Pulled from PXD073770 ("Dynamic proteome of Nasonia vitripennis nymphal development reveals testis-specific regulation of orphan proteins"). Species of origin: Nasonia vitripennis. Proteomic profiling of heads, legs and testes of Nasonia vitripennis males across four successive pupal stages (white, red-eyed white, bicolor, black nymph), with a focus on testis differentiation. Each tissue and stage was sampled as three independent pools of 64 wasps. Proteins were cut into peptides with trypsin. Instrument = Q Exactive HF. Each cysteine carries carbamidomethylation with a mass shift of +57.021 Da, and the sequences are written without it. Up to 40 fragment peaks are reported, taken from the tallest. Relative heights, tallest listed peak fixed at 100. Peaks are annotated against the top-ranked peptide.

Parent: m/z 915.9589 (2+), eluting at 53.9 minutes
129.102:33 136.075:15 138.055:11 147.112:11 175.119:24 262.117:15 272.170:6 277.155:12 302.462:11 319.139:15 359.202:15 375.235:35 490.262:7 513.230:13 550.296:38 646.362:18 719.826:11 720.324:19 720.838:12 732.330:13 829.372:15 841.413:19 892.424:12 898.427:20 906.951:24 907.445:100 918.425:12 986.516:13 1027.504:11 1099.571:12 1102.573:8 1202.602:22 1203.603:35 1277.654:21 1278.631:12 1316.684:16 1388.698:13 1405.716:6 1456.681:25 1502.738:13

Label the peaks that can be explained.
{"y(1)": 175.119, "b(2)": 262.117, "b(3)": 319.139, "y(3)": 375.235, "y(4)": 490.262, "y(9)(2+)": 550.296, "y(5)": 646.362, "b(13)-17(2+)": 720.324, "b(7)": 732.330, "y(7)-17": 841.413, "precursor-18(2+)": 906.951, "precursor-17(2+)": 907.445, "b(13)": 1456.681}

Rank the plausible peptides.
{"NFGIGQDIQPDRDLSR": "firm, 99%"}

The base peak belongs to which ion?
At m/z 907.445: precursor-17(2+), corresponding to the whole peptide after loss of ammonia.

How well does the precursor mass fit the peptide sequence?
The calculated m/z is 915.9583, so the error is +0.7 ppm.